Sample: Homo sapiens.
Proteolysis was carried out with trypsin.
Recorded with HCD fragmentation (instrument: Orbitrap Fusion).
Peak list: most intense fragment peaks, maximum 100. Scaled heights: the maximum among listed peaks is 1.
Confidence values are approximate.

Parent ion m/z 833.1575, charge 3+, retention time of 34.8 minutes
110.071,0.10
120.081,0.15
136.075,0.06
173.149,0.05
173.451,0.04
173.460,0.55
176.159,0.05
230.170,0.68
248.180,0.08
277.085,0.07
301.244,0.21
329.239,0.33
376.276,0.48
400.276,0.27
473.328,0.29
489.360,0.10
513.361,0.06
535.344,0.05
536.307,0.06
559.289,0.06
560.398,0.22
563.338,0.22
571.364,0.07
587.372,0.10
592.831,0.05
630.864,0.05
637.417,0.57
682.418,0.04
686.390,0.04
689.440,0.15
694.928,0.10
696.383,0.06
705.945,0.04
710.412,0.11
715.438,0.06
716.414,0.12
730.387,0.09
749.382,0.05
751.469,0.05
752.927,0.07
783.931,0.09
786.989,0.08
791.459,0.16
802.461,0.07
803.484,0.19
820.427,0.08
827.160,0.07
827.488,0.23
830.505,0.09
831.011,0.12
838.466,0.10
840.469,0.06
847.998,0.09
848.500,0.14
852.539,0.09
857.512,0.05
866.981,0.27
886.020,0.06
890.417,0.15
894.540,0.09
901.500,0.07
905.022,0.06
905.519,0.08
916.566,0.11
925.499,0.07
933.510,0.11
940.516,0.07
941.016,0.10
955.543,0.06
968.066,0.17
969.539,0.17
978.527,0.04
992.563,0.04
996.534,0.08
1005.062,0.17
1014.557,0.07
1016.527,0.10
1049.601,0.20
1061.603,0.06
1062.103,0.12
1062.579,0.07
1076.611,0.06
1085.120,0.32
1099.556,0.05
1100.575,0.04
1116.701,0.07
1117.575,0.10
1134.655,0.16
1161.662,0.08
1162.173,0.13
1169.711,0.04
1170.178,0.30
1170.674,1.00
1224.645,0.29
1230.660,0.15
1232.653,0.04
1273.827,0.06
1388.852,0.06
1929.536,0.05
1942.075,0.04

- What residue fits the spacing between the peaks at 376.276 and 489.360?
  Gap 113.084: leucine or isoleucine (L/I), residue mass 113.084.

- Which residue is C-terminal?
  It is lysine (K).

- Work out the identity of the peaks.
  376.28 y1 +K[+229.1629], 489.36 y2 +I, 560.40 y3 +A, 689.44 y4 +E, 803.48 y5 +N, 916.57 y6 +L, 1273.83 y7 +K[+229.1629], 637.42 y7++, 1388.85 y8 +D, 694.93 y8++, 751.47 y9++ +L, 786.99 y10++ +A, 830.51 y11++ +S, 894.54 y12++ +Q, 968.07 y13++ +F, 1049.60 y14++ +Y, 1085.12 y15++ +A, 329.24 b1 +[+229.1629]-V, 400.28 b2 +A, 563.34 b3 +Y, 710.41 b4 +F, 838.47 b5 +Q, 925.50 b6 +S, 996.53 b7 +A, 1224.65 b9 +LD, 791.46 b10++ +K[+229.1629], 848.00 b11++ +L, 905.02 b12++ +N, 969.54 b13++ +E, 1005.06 b14++ +A, 1061.60 b15++ +I, 886.02 y12-NH3++, 1076.61 y15-NH3++, 978.53 b7-H2O, 301.24 a1, 535.34 a3, 682.42 a4, 827.16 p-H2O+++, 827.49 p-NH3+++, 120.08 imm(F), 136.08 imm(Y), 230.17 intact tag, 831.01 y11++ iso1, 848.50 b11++ iso1, 905.52 b12++ iso1, 1062.10 b15++ iso1

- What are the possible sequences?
  1. [+229.1629]-VAYFQSALDK[+229.1629]LNEAIK[+229.1629] (confidence 0.99)

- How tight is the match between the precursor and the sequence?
  The theoretical value, m/z 833.1593, yields a relative error of -2.2 ppm.

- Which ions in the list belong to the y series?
  y1, y2, y3, y4, y5, y6, y7, y8, y9, y10, y11, y12, y13, y14 and y15.

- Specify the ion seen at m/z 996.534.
  It is b7 at m/z 996.534: the first 7 residues (VAYFQSA), charge 1+.

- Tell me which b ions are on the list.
  b1, b2, b3, b4, b5, b6, b7, b9, b10, b11, b12, b13, b14 and b15.